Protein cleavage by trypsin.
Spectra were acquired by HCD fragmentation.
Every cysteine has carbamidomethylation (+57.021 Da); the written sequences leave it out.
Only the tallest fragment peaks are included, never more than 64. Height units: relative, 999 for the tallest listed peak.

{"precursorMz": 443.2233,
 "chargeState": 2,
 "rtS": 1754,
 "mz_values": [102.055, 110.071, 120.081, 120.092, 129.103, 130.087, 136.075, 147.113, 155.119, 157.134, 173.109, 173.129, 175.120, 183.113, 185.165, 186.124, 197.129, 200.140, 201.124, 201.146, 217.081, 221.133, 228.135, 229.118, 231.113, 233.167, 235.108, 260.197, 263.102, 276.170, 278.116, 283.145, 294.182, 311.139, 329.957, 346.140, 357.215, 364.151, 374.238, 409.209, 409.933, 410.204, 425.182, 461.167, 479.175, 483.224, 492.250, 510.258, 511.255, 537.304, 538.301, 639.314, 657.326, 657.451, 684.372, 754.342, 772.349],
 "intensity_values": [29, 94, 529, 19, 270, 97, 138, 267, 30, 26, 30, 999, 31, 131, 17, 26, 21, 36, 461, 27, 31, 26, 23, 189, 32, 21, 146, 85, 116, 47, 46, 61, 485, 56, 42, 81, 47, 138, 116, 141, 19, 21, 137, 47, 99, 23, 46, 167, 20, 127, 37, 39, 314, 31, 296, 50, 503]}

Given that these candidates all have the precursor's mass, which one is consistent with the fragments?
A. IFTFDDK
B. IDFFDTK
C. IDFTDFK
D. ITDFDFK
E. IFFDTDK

Choose C, IDFTDFK. Match counts for b and y ions: 2 for A, 5 for B, 7 for C, 4 for D and 2 for E.

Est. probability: 0.99
Peak annotations: 120.081 Imm-F | 772.349 y6 | 294.182 y2 | 201.124 a2 | 657.326 y5 | 129.103 y1-H2O | 147.113 y1 | 229.118 b2 | 510.258 y4 | 235.108 internal DF-CO | 409.209 y3 | 364.151 internal DFT | 263.102 internal DF | 479.175 internal DFTD | 130.087 y1-NH3 | 346.140 internal DFT-H2O | 754.342 y6-H2O | 276.170 y2-H2O | 492.250 y4-H2O | 639.314 y5-H2O | 217.081 internal TD